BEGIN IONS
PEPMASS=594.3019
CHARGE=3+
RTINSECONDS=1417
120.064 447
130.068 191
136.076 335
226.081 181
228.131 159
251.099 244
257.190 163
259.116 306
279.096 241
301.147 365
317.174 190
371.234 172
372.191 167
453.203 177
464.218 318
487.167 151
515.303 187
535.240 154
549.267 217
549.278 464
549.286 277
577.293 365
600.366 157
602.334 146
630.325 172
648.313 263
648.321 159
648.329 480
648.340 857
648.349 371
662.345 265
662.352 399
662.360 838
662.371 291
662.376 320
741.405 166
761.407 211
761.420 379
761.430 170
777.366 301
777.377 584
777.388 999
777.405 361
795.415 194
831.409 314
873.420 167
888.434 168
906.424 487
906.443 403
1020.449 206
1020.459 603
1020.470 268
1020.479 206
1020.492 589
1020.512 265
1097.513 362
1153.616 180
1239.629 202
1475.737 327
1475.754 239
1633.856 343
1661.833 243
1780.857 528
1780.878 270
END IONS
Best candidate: GKDYIALNEDLRSWT, 50%; else GKDYLALNEDLRSWT, 45%
The sequence fits with Ile and with Leu.
Observed mass: 1779.884 Da
Identified fragments (top candidate): 120.064 = y1 | 136.076 = imm(Y) | 301.147 = b3 | 464.218 = b4 | 549.278 = y4 | 577.293 = b5 | 630.325 = b6-18 | 648.340 = b6 | 662.360 = y5 | 761.420 = b7 | 777.388 = y6 | 831.409 = b14^2 | 888.434 = y7-18 | 906.424 = y7 | 1020.479 = y8 | 1475.754 = b13 | 1661.833 = b14 | 1780.878 = precursor

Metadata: organism=Homo sapiens. Sample conditions: run type: fraction series; strain: IHW09061; material: HLA-homozygous B lymphoblastoid cells; medium: RPMI with 15% fetal bovine serum and sodium pyruvate; extract: HLA-DQ-bound peptides (SPVL3 antibody affinity eluate); fraction: RP-HPLC fraction 23. Note that the peptides were measured with no protease digestion. The spectra were recorded on TripleTOF 5600.